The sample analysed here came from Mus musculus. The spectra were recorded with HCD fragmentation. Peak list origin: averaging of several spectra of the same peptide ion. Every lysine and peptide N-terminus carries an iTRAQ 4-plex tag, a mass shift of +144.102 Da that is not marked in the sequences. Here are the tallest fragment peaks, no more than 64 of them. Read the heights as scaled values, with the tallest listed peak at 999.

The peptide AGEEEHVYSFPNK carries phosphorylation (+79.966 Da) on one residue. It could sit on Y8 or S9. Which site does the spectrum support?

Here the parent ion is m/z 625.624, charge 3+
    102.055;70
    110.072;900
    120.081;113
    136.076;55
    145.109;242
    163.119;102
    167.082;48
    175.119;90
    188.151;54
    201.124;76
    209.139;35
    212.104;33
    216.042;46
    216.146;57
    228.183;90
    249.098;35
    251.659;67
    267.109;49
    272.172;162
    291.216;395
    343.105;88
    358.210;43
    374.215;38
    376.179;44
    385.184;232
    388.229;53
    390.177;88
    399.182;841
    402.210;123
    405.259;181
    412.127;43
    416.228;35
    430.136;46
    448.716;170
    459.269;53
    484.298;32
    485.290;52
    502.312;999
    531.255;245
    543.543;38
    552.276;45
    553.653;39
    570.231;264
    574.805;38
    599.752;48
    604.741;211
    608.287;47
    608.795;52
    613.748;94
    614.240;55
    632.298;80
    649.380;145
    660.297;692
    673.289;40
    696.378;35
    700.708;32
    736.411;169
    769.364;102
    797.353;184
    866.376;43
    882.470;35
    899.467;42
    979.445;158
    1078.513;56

The modification must be on Y8, not on S9, to fit b8(2+) at 570.231 and y5 at 736.411. The modification lies on Y8, hence AGEEEHVY(+79.97)SFPNK.

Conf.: very high
Matched peaks:
- Imm-E, 102.055
- Imm-H, 110.072
- Imm-F, 120.081
- Imm-Y, 136.076
- tag ion, 145.109
- a1, 188.151
- PN internal, 212.104
- Imm-Y(ph), 216.042
- b1, 216.146
- EH-H2O internal, 249.098
- y3(2+), 251.659
- EH internal, 267.109
- y1, 291.216
- VY(+79.97) internal, 343.105
- a3, 374.215
- y2-NH3, 388.229
- b6-H2O(2+), 390.177
- b6(2+), 399.182
- b3, 402.210
- y2, 405.259
- VY(+79.97)S-H2O internal, 412.127
- VY(+79.97)S internal, 430.136
- b7(2+), 448.716
- y3-H2O, 484.298
- y3-NH3, 485.290
- y3, 502.312
- b4, 531.255
- b8(2+), 570.231
- b9-H2O(2+), 604.741
- y8(2+), 608.287
- y8(2+) iso1, 608.795
- b9(2+), 613.748
- b9(2+) iso1, 614.240
- a5, 632.298
- y4, 649.380
- b5, 660.297
- y5, 736.411
- a6, 769.364
- b6, 797.353
- y6, 979.445
- y7, 1078.513